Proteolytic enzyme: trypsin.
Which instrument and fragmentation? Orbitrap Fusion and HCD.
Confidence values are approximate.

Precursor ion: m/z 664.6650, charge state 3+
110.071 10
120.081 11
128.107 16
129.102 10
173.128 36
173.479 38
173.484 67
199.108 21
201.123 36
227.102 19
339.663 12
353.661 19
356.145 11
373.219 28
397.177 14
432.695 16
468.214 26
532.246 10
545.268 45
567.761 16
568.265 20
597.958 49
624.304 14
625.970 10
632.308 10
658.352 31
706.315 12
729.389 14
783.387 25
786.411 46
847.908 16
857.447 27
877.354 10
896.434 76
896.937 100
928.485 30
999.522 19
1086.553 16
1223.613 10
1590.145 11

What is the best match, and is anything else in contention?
{"VTPEEAAAHSAAAGALGDTPR": "99%"}

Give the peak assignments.
y3 = 373.219; y5 = 545.268; y6 = 658.352; y7 = 729.389; y8 = 786.411; y9 = 857.447; y10 = 928.485; y11 = 999.522; y12 = 1086.553; y13 = 1223.613; y17++ = 783.387; y18++ = 847.908; y19++ = 896.434; y19+++ = 597.958; b2 = 201.123; b14++ = 632.308; a2 = 173.128; TP internal = 199.108; PE internal = 227.102; PEE internal = 356.145; imm H = 110.071; y19++ isotope = 896.937